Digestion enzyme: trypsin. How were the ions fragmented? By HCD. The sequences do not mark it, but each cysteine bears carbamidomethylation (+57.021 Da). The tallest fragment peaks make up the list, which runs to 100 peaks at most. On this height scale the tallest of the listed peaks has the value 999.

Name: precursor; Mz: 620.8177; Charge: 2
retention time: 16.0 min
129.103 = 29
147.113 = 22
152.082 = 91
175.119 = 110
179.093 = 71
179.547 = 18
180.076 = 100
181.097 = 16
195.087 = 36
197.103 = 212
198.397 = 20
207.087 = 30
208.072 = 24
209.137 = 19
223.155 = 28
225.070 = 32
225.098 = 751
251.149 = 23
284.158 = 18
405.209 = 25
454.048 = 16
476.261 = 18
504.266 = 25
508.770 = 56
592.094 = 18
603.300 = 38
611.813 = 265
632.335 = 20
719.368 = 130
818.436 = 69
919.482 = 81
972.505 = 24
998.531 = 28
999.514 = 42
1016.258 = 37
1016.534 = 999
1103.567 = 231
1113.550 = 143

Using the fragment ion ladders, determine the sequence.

The precursor ion (m/z 620.8177, charge 2+) has a neutral mass of 1239.621 Da.

y-ion ladder, read starting at the C-terminus, from H2O plus a proton (19.018):
y1 175.119: +156.101 = R
y3 405.209: +230.090 = perhaps E + T, or M + V (order unknown)
y5 632.335: +227.126 = perhaps A + R, or L/I + N, or Q + V (order unknown)
y6 719.368: +87.033 = S
y7 818.436: +99.068 = V
y8 919.482: +101.046 = T
y9 1016.534: +97.052 = P
y10 1103.567: +87.033 = S
How far from the last y ion to MH+? 137.06 = H

Combined: HSPTVS[227.126][230.090]R. These steps give only the mass of each gap.

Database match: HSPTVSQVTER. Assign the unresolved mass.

227.126: QV, 227.127 by calculation
230.090: TE, 230.090 by calculation
The whole peptide comes to 1239.621 Da, against 1239.621 measured.

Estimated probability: 99%
Interpreted peaks: 1016.53 = y9; 225.10 = b2; 611.81 = precursor-H2O 2+; 1103.57 = y10; 197.10 = a2; 719.37 = y6; 175.12 = y1; 919.48 = y8; 818.44 = y7; 508.77 = y9 2+; 999.51 = y9-NH3; 207.09 = b2-H2O; 998.53 = y9-H2O; 405.21 = y3; 632.34 = y5